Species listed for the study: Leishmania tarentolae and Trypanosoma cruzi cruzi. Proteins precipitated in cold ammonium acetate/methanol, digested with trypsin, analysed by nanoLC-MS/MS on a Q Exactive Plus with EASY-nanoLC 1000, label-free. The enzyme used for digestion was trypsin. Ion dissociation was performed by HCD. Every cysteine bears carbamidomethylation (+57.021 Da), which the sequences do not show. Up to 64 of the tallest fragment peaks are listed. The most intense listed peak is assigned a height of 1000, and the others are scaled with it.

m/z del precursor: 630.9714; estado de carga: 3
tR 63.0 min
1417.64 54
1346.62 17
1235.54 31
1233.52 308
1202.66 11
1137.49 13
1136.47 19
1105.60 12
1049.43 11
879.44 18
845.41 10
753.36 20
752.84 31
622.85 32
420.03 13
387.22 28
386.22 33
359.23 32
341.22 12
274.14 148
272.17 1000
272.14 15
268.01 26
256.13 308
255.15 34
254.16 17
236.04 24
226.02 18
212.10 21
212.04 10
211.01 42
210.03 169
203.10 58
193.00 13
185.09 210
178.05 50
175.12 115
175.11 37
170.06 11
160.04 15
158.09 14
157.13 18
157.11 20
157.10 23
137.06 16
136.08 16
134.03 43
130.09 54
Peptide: TTALPSSGSAASRDAMDPR
Certainty: highly likely, 90%
Modifications: none
Molecular formula: C75H127N25O30S
Theoretical neutral mass: 1889.8901 Da
Precursor mass error: +1.2 ppm
Matched intensity: 63%
Bond coverage: 5 of 18
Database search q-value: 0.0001
Precursor neutral mass: 1889.892 Da
Stretches of unproven order: P5-D17
Peak identities: 157.11 y1-H2O; 158.09 y1-NH3; 175.11 a2; 175.12 y1; 185.09 b2-H2O; 203.10 b2; 254.16 y2-H2O; 255.15 y2-NH3; 256.13 b3-H2O; 272.17 y2; 274.14 b3; 359.23 a4; 386.22 internal AASR; 387.22 b4